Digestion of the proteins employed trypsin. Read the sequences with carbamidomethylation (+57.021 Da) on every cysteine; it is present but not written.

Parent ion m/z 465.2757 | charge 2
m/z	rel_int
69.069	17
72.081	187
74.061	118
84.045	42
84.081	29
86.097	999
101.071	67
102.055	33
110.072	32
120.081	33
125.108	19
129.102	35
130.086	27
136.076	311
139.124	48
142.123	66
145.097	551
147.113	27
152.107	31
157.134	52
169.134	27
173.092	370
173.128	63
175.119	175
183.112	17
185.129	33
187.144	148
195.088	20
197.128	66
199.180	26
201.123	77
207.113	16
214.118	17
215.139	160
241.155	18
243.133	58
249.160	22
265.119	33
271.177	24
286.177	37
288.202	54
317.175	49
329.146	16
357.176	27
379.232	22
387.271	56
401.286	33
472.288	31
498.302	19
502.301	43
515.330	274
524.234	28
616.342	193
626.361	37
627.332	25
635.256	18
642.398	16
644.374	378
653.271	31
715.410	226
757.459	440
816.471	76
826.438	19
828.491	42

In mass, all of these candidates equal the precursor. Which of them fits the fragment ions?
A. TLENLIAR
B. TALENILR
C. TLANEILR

TALENILR, option B.

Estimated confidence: confident
Annotated peaks: [(86.10, "L/I immonium"), (145.10, "a2"), (757.46, "y6"), (644.37, "y5"), (173.09, "b2"), (515.33, "y4"), (175.12, "y1"), (215.14, "internal LE-CO"), (74.06, "a1"), (243.13, "internal LE"), (288.20, "y2"), (157.13, "internal AL-CO"), (828.49, "y7"), (84.05, "E-H2O immonium"), (626.36, "y5-H2O"), (286.18, "b3"), (185.13, "internal AL"), (102.06, "E immonium"), (401.29, "y3"), (357.18, "internal LEN"), (271.18, "y2-NH3"), (379.23, "y6(2+)"), (498.30, "y4-NH3")]